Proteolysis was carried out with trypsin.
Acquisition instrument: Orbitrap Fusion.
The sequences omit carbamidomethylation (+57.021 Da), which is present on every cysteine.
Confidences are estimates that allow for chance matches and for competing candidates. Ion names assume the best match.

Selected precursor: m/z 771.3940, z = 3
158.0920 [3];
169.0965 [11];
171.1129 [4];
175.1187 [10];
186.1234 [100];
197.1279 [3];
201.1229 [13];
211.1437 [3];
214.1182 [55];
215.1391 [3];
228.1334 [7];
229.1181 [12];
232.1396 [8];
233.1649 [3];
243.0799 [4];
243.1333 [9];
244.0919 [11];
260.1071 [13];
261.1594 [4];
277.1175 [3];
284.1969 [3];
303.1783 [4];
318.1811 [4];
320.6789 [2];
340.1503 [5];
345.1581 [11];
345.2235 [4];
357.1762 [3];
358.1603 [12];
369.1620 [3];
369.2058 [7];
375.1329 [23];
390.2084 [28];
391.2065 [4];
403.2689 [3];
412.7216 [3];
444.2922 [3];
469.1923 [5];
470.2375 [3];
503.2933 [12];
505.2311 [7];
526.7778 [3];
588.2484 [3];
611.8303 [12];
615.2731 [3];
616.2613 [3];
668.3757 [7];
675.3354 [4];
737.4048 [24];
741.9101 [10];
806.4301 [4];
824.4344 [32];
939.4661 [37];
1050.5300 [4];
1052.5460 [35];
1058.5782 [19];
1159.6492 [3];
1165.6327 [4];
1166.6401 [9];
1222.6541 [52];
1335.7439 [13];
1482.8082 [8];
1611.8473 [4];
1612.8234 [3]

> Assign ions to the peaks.
175.12 (y(1)); 232.14 (y(2)); 303.18 (y(3)); 390.21 (y(4)); 503.29 (y(5)); 320.68 (y(6)^2+); 737.40 (y(7)); 369.21 (y(7)^2+); 824.43 (y(8)); 412.72 (y(8)^2+); 939.47 (y(9)); 470.24 (y(9)^2+); 1052.55 (y(10)); 526.78 (y(10)^2+); 1165.63 (y(11)); 1222.65 (y(12)); 611.83 (y(12)^2+); 1335.74 (y(13)); 668.38 (y(13)^2+); 1482.81 (y(14)); 741.91 (y(14)^2+); 1611.85 (y(15)); 806.43 (y(15)^2+); 214.12 (b(2)); 345.16 (b(3)); 588.25 (b(5)); 158.09 (y(1)-NH3); 186.12 (a(2)); 171.11 (internal LG); 201.12 (internal IS); 215.14 (internal LE-CO); 229.12 (internal DL); 233.16 (internal FL-CO); 243.13 (internal LE); 244.09 (internal QD); 260.11 (internal MQ); 261.16 (internal FL); 277.12 (internal EF); 284.20 (internal LGL); 318.18 (internal FLG); 340.15 (internal DLE-H2O); 357.18 (internal QDL); 358.16 (internal DLE); 375.13 (internal MQD); 505.23 (internal DLEF)

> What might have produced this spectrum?
#1 NVMQDLEFLGLLDSPHISAGR [high]

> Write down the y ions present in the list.
y1, y2, y3, y4, y5, y6, y7, y8, y9, y10, y11, y12, y13, y14 and y15.

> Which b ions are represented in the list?
b2, b3 and b5.

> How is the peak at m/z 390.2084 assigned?
The signal at m/z 390.2084 is annotated y(4): the last 4 residues (SAGR), charge 1+.